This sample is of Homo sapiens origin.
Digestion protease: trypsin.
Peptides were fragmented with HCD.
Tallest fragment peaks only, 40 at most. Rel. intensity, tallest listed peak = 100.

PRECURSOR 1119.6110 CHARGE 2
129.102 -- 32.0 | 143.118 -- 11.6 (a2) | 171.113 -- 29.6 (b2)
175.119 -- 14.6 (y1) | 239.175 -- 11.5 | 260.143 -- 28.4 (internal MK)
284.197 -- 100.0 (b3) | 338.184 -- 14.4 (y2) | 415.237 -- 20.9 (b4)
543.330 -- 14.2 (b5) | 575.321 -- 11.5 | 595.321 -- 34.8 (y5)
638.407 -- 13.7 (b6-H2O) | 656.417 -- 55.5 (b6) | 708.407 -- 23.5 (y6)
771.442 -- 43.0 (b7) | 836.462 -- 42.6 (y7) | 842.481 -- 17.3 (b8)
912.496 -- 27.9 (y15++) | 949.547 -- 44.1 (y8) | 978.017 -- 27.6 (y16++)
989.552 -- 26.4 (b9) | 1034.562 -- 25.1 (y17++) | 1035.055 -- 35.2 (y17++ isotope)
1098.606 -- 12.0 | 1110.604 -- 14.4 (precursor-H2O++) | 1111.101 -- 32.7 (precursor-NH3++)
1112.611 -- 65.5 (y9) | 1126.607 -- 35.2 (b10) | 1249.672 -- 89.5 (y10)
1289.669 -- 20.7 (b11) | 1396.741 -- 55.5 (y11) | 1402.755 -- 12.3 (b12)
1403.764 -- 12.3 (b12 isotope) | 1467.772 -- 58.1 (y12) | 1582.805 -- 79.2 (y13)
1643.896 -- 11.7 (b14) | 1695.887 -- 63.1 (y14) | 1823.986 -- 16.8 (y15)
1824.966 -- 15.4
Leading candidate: AVLMKIDAFHYIQLGTVYR, probability 0.99
Mods: none
Calculated monoisotopic mass: 2237.2031 Da
Precursor mass error: +2.0 ppm
Taxon: Homo sapiens
Observed mass: 2237.207 Da
Stretches of unproven order: A1-V2, G15-V17